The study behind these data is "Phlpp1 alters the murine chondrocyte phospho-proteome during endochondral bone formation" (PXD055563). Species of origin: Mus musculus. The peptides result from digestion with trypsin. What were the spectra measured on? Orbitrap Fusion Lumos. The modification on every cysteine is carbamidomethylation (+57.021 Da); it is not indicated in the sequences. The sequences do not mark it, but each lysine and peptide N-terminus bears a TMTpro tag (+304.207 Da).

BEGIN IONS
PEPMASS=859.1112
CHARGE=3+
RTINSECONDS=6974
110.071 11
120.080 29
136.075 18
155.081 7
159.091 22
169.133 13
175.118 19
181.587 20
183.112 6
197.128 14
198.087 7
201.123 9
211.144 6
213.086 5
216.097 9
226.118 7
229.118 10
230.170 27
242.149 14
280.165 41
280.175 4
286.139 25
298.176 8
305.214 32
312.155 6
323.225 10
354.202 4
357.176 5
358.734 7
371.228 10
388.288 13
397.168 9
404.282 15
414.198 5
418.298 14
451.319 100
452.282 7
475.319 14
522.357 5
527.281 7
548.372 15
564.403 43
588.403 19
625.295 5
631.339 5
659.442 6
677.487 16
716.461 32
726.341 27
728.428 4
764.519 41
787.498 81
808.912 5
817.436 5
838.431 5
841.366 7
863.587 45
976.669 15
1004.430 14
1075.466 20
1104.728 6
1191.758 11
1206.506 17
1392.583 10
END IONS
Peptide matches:
1. VAIAGAPVTVWMAYDTGYTER	confident
Modifications: only the fixed ones
Calculated mass: 2574.3113 Da
Explained intensity: 41%
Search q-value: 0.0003
Organism: Mus musculus
Neutral mass: 2574.312 Da
Stretches of unproven order: P7-V10, G17-E20
Marked peaks: immonium Y at 136.075 | immonium W at 159.091 | y1 at 175.118 | internal-GAP at 226.118 | internal-IAG at 242.149 | internal-PVT-18 at 280.165 | internal-PVT at 298.176 | whole tag at 305.214 | b1 at 404.282 | b2 at 475.319 | b3 at 588.403 | y5 at 625.295 | b4 at 659.442 | b5 at 716.461 | y6 at 726.341 | b6 at 787.498 | y7 at 841.366 | y8 at 1004.430 | y9 at 1075.466 | y10 at 1206.506 | y11 at 1392.583